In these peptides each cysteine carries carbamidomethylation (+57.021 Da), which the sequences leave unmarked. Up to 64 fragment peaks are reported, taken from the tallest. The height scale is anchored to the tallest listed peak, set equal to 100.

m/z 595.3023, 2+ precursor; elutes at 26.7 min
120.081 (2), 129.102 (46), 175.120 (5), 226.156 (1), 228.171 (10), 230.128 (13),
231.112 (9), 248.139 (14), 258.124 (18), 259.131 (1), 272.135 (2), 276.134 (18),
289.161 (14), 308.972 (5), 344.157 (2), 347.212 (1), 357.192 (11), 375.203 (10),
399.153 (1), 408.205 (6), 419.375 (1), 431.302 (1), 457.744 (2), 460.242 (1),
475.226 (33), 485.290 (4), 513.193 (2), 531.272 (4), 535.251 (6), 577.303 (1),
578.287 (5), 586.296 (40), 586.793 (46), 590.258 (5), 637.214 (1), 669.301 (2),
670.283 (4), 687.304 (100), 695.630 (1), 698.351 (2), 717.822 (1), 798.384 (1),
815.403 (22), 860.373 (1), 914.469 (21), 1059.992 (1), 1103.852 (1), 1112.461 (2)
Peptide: QFVKPDGENR (99%)
Modified residues: none; Chemical formula: C51H80N16O17; Theoretical neutral mass: 1188.5887 Da; Source protein: Coiled-coil domain-containing protein 146 (CCDC146, Q8IYE0); Measured neutral mass: 1188.590 Da
Peak assignments:
120.081 (2) imm F, 129.102 (46) ?, 175.120 (5) y1+, 226.156 (1) int(KP), 228.171 (10) int(VK), 230.128 (13) ?,
231.112 (9) ?, 248.139 (14) a2+, 258.124 (18) b2-H2O+, 259.131 (1) ?, 272.135 (2) y2-NH3+, 276.134 (18) b2+,
289.161 (14) y2+, 308.972 (5) ?, 344.157 (2) y6++, 347.212 (1) a3+, 357.192 (11) b3-H2O+, 375.203 (10) b3+,
399.153 (1) int(PDGE), 408.205 (6) y7++, 419.375 (1) ?, 431.302 (1) ?, 457.744 (2) y8++, 460.242 (1) ?,
475.226 (33) y4+, 485.290 (4) b4-H2O+, 513.193 (2) int(PDGEN), 531.272 (4) y9++, 535.251 (6) ?, 577.303 (1) ?,
578.287 (5) ?, 586.296 (40) precursor-H2O++, 586.793 (46) precursor-NH3++, 590.258 (5) y5+, 637.214 (1) ?, 669.301 (2) y6-H2O+,
670.283 (4) y6-NH3+, 687.304 (100) y6+, 695.630 (1) ?, 698.351 (2) b6-NH3+, 717.822 (1) ?, 798.384 (1) y7-NH3+,
815.403 (22) y7+, 860.373 (1) ?, 914.469 (21) y8+, 1059.992 (1) ?, 1103.852 (1) ?, 1112.461 (2) ?

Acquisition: Sample species: Homo sapiens. The proteins had been digested by trypsin. The spectra were recorded with HCD fragmentation.